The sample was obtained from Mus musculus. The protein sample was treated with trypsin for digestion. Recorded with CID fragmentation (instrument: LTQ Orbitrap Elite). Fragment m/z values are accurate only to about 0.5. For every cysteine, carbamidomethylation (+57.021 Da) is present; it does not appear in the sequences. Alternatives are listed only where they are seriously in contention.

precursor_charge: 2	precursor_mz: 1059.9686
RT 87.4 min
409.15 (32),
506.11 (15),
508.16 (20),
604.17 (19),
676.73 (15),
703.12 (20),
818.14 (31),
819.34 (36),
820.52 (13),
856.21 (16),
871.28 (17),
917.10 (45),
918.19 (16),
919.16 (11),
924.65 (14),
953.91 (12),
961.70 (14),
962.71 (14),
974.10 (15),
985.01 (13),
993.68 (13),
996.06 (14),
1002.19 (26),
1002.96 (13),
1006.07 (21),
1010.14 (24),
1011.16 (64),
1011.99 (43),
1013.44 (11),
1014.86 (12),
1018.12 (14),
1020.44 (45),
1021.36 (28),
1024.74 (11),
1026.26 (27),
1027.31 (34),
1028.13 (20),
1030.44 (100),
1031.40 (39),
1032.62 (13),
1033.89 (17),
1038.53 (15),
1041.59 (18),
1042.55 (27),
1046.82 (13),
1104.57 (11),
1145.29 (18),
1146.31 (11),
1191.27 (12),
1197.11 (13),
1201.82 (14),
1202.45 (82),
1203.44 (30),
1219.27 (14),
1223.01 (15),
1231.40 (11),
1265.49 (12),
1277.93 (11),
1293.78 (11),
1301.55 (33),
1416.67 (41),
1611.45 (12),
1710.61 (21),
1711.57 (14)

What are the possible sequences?
  [Gln->pyro-Glu]-QPS[Phospho]LDVDVGDPNPDVVSFR 99%

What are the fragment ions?
y3 (409.15), y4 (508.16), y9 (1030.44), y11 (1202.45), y12 (1301.55), y13 (1416.67), b5 (604.17), b6 (703.12), b7 (818.14), b8 (917.10), b15 (1611.45), b16 (1710.61), y9-NH3 (1013.44), b5-H3PO4 (506.11), y7 or b8-H3PO4 (819.34), p-H3PO4++ (1011.16), b8 13C (918.19), y9 13C (1031.40), y11 13C (1203.44), b16 13C (1711.57)

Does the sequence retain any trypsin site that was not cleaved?
No missed sites.

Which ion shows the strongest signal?
The ion observed at m/z 1030.44 is y9. It represents the last 9 residues (PNPDVVSFR), charge 1+.

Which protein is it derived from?
Dual specificity calcium/calmodulin-dependent 3',5'-cyclic nucleotide phosphodiesterase 1B (Pde1b, Q01065), residues 463 to 481.